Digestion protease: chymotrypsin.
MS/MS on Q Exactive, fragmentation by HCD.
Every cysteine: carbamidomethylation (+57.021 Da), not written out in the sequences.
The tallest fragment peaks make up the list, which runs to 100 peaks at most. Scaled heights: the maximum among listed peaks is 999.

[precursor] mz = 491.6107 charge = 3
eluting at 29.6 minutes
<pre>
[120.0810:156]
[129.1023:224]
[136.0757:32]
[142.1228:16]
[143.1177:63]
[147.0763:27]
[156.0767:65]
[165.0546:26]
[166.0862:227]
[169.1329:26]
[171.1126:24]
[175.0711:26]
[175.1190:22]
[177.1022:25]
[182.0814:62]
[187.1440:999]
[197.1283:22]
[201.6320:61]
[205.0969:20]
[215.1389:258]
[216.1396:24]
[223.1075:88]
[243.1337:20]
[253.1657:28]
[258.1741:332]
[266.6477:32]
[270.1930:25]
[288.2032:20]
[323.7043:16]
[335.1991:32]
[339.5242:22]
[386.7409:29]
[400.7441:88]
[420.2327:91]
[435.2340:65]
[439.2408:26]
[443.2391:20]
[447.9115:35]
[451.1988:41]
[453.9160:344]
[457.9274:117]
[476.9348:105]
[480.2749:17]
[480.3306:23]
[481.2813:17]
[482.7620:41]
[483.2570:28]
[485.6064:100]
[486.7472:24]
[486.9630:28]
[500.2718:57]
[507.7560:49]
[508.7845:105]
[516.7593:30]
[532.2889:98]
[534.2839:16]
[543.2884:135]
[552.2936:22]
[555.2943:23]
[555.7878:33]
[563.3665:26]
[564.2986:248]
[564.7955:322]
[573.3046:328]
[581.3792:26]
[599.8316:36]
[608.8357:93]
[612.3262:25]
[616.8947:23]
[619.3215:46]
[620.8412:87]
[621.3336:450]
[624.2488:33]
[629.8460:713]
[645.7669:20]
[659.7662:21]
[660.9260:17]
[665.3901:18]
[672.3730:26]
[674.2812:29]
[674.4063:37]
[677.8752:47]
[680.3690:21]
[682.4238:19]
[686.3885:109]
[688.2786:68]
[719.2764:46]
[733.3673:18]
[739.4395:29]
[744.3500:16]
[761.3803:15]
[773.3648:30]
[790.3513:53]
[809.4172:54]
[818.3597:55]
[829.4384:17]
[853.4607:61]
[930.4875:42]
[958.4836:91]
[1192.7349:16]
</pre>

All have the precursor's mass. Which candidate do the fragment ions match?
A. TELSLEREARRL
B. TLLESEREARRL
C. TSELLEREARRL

Pick B, TLLESEREARRL. How many b and y ions match? 6 for A, 10 for B and 6 for C.

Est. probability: 0.99
Peak labels:
187.14  a(2)
197.13  b(2)-H2O
215.14  b(2)
216.14  b(2)+i
243.13  int(LE)
258.17  y(4)²⁺
270.19  y(2)-H2O
288.20  y(2)
400.74  y(6)²⁺
420.23  y(10)³⁺
457.93  y(11)³⁺
485.61  p-H2O³⁺
500.27  y(8)-NH3²⁺
508.78  y(8)²⁺
564.30  y(9)-H2O²⁺
564.80  y(9)-NH3²⁺
573.30  y(9)²⁺
620.84  y(10)-H2O²⁺
621.33  y(10)-NH3²⁺
629.85  y(10)²⁺
677.88  y(11)-NH3²⁺
686.39  y(11)²⁺
829.44  b(7)
930.49  a(8)
958.48  b(8)